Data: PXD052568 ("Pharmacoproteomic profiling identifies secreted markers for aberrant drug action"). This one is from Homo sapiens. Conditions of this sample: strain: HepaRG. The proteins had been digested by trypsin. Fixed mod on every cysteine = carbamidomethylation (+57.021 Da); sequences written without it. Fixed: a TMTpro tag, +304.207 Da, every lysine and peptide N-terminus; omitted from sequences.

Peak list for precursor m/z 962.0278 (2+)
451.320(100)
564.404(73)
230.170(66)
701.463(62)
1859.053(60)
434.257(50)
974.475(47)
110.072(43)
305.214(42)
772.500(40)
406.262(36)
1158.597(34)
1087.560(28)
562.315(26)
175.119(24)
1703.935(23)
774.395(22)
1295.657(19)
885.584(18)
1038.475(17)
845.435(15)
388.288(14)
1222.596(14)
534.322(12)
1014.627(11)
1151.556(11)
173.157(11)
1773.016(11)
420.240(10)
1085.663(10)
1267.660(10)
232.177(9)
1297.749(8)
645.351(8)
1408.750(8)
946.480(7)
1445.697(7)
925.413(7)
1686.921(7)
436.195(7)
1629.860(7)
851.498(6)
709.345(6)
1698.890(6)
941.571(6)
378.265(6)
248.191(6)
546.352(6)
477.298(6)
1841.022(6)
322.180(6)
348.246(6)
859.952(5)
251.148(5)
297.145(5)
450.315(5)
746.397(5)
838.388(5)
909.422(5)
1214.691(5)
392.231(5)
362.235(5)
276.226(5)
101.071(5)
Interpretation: EQM(ox)EAEIAHLK (very strong, 99%)
Molecular formula: C71[13C]14H141N17[15N]4O26S
Calculated monoisotopic mass: 1922.0428 Da
Matched intensity: 67%
Backbone bonds with an ion: 10 of 10
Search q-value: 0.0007
Source protein: Kinectin (KTN1, Q86UP2)
Location: 413-423
Precursor neutral mass: 1922.041 Da
Order not shown by the fragments: none
Fragment assignments:
imm Q: 101.071
imm H: 110.072
HL internal: 251.148
cleaved tag: 305.214
a1: 406.262
b1: 434.257
y1: 451.320
a2: 534.322
b2: 562.315
y2: 564.404
b3-CH4SO: 645.351
y3: 701.463
b3: 709.345
y4: 772.500
b4-CH4SO: 774.395
b4: 838.388
b5-CH4SO: 845.435
y5: 885.584
b5: 909.422
b6-CH4SO: 974.475
y6: 1014.627
b6: 1038.475
y7: 1085.663
b7-CH4SO: 1087.560
b7: 1151.556
b8-CH4SO: 1158.597
b8: 1222.596
b9-CH4SO: 1295.657
y9-CH4SO: 1297.749